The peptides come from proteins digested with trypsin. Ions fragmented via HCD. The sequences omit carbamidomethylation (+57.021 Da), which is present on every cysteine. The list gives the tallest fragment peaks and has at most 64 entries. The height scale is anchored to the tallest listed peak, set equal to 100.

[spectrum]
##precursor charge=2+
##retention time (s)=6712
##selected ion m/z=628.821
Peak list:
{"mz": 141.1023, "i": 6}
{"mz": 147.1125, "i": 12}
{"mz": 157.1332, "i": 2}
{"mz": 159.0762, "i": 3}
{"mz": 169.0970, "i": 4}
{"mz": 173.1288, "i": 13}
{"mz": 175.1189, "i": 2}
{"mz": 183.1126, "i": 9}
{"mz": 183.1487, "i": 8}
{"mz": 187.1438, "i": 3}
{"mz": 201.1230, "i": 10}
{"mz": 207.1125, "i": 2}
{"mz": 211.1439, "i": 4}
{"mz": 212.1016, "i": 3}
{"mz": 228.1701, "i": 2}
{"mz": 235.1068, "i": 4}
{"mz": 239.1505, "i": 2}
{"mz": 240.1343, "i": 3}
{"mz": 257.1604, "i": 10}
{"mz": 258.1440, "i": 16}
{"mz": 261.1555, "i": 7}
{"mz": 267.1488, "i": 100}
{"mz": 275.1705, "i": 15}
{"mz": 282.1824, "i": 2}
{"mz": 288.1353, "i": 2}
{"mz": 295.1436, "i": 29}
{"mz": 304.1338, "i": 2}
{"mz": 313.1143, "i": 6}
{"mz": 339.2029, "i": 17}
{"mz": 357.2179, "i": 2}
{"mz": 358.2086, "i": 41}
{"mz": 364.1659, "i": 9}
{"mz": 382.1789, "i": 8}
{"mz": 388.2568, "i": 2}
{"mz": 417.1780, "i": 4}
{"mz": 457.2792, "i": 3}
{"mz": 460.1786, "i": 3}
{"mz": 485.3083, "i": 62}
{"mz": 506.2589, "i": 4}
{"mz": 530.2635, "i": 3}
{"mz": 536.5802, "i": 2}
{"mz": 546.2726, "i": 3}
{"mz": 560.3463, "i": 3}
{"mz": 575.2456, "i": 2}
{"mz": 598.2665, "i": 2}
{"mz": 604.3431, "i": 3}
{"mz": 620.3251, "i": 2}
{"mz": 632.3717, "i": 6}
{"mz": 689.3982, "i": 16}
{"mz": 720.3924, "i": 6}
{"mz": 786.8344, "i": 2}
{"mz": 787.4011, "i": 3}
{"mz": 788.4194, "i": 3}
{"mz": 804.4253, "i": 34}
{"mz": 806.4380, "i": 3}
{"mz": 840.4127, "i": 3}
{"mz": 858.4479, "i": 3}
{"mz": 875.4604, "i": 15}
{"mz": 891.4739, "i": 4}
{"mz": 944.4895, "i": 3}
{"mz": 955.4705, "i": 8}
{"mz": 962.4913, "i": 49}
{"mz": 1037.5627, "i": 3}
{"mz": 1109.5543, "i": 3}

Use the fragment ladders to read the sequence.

A neutral mass of 1255.627 Da follows from the precursor at m/z 628.821 with charge 2+.

y series from the C-terminal end, starting value H2O + H+ (19.018):
y1 147.1125: +128.0947 = K
y2 275.1705: +128.0580 = Q
y3 388.2568: +113.0863 = L/I
y4 485.3083: +97.0515 = P
y5 632.3717: +147.0634 = F
y6 689.3982: +57.0265 = G
y7 804.4253: +115.0271 = tentatively D
y8 875.4604: +71.0351 = A
y9 962.4913: +87.0309 = S
y10 1109.5543: +147.0630 = F
From: last y ion; to: whole peptide (MH+); difference: 147.08 = F

b series read N-terminus first; origin at a proton (1.007):
b2 295.1436: +294.1363 = tentatively F + F
b3 382.1789: +87.0353 = S

So far the sequence reads FFSA<115.0271>GFPLQK, with masses in place of the unread parts. L = Leu or Ile.

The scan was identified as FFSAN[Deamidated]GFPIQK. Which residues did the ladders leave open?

115.0271 = N[Deamidated] (calculated 115.027)
Total: 1255.624 Da calculated, 1255.627 Da from the precursor.

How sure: near certain
Fragment annotation:
147.1125  y1
275.1705  y2
388.2568  y3
485.3083  y4
632.3717  y5
689.3982  y6
804.4253  y7
875.4604  y8
962.4913  y9
1109.5543  y10
295.1436  b2
382.1789  b3
257.1604  y2-H2O
258.1440  y2-NH3
787.4011  y7-NH3
944.4895  y9-H2O
546.2726  y10-H2O(2+)
364.1659  b3-H2O
267.1488  a2
159.0762  internal-SA
183.1487  internal-PI-CO
207.1125  internal-FS-CO
211.1439  internal-PI
235.1068  internal-FS
339.2029  internal-PIQ
417.1780  internal-N[Deamidated]GFP